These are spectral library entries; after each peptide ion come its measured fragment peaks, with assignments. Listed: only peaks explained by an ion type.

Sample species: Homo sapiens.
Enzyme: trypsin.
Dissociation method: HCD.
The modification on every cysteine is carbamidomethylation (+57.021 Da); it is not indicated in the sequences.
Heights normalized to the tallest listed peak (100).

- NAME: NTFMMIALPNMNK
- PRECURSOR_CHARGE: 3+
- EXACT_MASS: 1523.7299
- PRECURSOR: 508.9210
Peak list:
[104.054:9] <immonium M>
[120.082:60] <immonium F>
[129.103:22] <y1-18>
[130.087:21] <y1-17>
[147.114:11] <y1>
[157.135:10] <internal IA-28>
[185.128:6] <internal IA>
[212.104:33] <internal PN>
[216.099:22] <b2>
[244.130:8] <y2-17>
[261.157:22] <y2>
[302.152:36] <y5(2+)>
[343.143:9] <internal PNM>
[345.156:8] <b3-18>
[363.168:25] <b3>
[392.198:27] <y3>
[410.157:5] <internal FMM>
[457.189:9] <internal PNMN>
[494.208:10] <b4>
[506.241:10] <y4>
[603.294:100] <y5>
[625.247:6] <b5>
[716.378:8] <y6>
[792.344:7] <b7-17>
$$$$
Confidence: secure, 99%

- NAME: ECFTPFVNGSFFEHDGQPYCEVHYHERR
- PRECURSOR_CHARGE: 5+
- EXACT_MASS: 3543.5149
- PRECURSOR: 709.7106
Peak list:
[101.072:7] <immonium Q>
[102.055:11] <a1>
[110.072:23] <immonium H>
[120.081:100] <immonium F>
[136.076:19] <immonium Y>
[172.072:6] <internal NG>
[175.119:27] <y1>
[217.134:17] <internal PF-28>
[221.128:6] <internal FT-28>
[245.129:12] <internal PF>
[249.124:8] <internal FT>
[272.071:13] <b2-18>
[290.080:7] <b2>
[331.218:5] <y2>
[419.139:6] <b3-18>
[498.760:5] <y7(2+)>
[520.187:13] <b4-18>
[538.193:8] <b4>
[617.240:5] <b5-18>
[635.239:5] <b5>
[643.296:8] <y9(2+)>
[661.627:8] <y15(3+)>
[743.353:5] <y5-17>
[764.298:6] <b6-18>
[773.351:20] <y11(2+)>
[782.307:9] <b6>
[837.383:4] <y12(2+)>
[850.710:5] <y20(3+)>
[865.894:23] <y13(2+)>
[866.393:27] <y13(2+) M+1>
[923.406:13] <y14(2+)>
[991.937:15] <y15(2+)>
[1056.455:7] <y16(2+)>
[1129.990:8] <y17(2+)>
$$$$
Confidence: secure, 99%

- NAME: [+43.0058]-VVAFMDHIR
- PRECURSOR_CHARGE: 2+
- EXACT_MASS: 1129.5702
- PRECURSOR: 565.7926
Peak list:
[120.081:31] <immonium F>
[143.081:45] <b1>
[171.113:3] <internal VA>
[175.119:12] <y1>
[191.118:8] <internal AF-28>
[214.154:2] <a2>
[219.112:4] <internal AF>
[242.149:51] <b2>
[288.203:5] <y2>
[313.186:23] <b3>
[336.168:4] <y5(2+)>
[409.702:18] <y6(2+)>
[425.261:35] <y3>
[445.219:18] <y7(2+)>
[494.751:9] <y8(2+)>
[540.288:24] <y4>
[671.327:53] <y5>
[801.377:2] <y6-17>
[818.396:82] <y6>
[872.412:7] <y7-17>
[889.434:100] <y7>
[971.471:2] <y8-17>
[988.504:28] <y8>
$$$$
Confidence: secure, 99%

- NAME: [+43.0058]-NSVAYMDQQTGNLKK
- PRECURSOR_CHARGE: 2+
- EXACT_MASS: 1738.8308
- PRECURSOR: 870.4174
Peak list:
[129.102:16] <y1-18>
[130.086:9] <y1-17>
[136.075:81] <immonium Y>
[147.112:14] <y1>
[158.055:21] <b1>
[207.111:12] <internal AY-28>
[227.076:78] <b2-18>
[235.107:21] <internal AY>
[245.087:76] <b2>
[258.143:9] <internal SVA>
[275.206:14] <y2>
[316.160:12] <a3>
[326.144:72] <b3-18>
[327.131:16] <b3-17>
[344.155:96] <b3>
[397.183:9] <b4-18>
[398.163:17] <b4-17>
[415.191:100] <b4>
[559.355:21] <y5>
[578.252:17] <b5>
[660.404:23] <y6>
[663.325:19] <y11(2+)>
[698.840:18] <y12(2+)>
[748.379:12] <y13(2+)>
[788.458:11] <y7>
[791.894:13] <y14(2+)>
[792.394:15] <y14(2+) M+1>
[861.912:12] <prec-17(2+)>
[899.494:20] <y8-17>
[916.513:31] <y8>
[1031.542:58] <y9>
[1162.580:79] <y10>
[1308.612:9] <y11-17>
[1325.644:73] <y11>
[1396.681:88] <y12>
$$$$
Confidence: secure, 99%